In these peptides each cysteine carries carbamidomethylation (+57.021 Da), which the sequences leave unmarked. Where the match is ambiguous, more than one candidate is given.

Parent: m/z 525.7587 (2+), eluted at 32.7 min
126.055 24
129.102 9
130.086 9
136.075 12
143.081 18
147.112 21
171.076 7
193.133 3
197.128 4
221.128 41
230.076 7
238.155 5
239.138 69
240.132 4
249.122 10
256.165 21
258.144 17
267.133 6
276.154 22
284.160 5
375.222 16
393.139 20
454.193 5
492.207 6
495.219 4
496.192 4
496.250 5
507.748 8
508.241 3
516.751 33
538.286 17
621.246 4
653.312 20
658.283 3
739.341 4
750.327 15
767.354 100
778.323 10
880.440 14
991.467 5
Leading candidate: [Acetyl]-QINDYVEK
Match confidence: firm
Modifications: acetylation on the N-terminus | Molecular formula: C46H71N11O17 | Mass error: -0.1 ppm | Bond coverage: 7 of 7 | From protein: Alpha-1-antitrypsin (SERPINA1, P01009) | Residues: 180-187 | Residues whose order the peaks leave open: none
Marked peaks: y1-H2O = 129.102; y1-NH3 = 130.086; immonium Y = 136.075; a1 = 143.081; y1 = 147.112; b1 = 171.076; internal ND = 230.076; a2 = 256.165; y2-H2O = 258.144; b2-NH3 = 267.133; y2 = 276.154; b2 = 284.160; y3 = 375.222; internal NDY = 393.139; internal NDYV = 492.207; b4-H2O = 495.219; p-H2O(2+) = 516.751; y4 = 538.286; y5 = 653.312; b5-H2O = 658.283; y6-NH3 = 750.327; y6 = 767.354; y7 = 880.440

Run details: Sample species: Homo sapiens. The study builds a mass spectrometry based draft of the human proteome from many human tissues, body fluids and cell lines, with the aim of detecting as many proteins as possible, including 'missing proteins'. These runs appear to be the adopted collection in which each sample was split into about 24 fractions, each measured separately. Protease: trypsin. Fragmentation method: HCD.